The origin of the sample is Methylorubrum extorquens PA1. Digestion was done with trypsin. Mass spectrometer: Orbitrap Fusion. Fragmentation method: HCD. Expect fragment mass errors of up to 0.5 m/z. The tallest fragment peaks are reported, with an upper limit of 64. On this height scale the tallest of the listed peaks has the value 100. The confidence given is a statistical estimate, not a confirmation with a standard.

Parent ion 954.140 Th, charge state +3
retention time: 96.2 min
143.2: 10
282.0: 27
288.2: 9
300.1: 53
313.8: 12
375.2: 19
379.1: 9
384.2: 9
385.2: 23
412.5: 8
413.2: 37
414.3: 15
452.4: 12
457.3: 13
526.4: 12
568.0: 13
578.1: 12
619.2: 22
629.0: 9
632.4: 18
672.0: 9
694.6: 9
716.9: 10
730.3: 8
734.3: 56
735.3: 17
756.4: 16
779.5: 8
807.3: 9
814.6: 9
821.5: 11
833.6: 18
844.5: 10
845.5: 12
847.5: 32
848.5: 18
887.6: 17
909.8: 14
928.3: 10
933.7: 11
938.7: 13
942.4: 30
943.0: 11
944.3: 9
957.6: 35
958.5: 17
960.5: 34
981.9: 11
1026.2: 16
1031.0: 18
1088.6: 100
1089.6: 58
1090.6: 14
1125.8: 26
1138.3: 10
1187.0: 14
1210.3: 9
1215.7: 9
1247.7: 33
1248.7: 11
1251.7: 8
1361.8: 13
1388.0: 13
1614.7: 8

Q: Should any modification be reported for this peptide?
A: Modifications to report: none.

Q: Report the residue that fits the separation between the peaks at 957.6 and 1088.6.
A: The gap is 131.0, which matches methionine (M), residue mass 131.0.

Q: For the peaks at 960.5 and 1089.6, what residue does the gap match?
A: Peak-to-peak difference 129.1; matches glutamate (E), residue mass 129.0.

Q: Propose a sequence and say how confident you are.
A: RVQFTPDLMPSDILGTEILDEDAER - confident, 99%

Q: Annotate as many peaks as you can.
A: b9 at 1088.6, y9 at 1089.6, y6 at 734.3, b8 at 957.6, y8 at 960.5, y11 at 1247.7, y7 at 847.5, y5 at 619.2, y3 at 375.2, y7+i at 848.5, b5 at 632.4, b8+i at 958.5, y6+i at 735.3, y9+i at 1090.6, y11+i at 1248.7, b7 at 844.5, y12-H2O(2+) at 672.0, b12(2+) at 694.6, b3 at 384.2

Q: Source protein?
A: MoxR family ATPase (KEC54_08470, A0AAX3WJH0), residues 86 to 110 (shared; other genes: 1).

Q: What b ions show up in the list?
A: b3, b5, b7, b8, b9 and b12.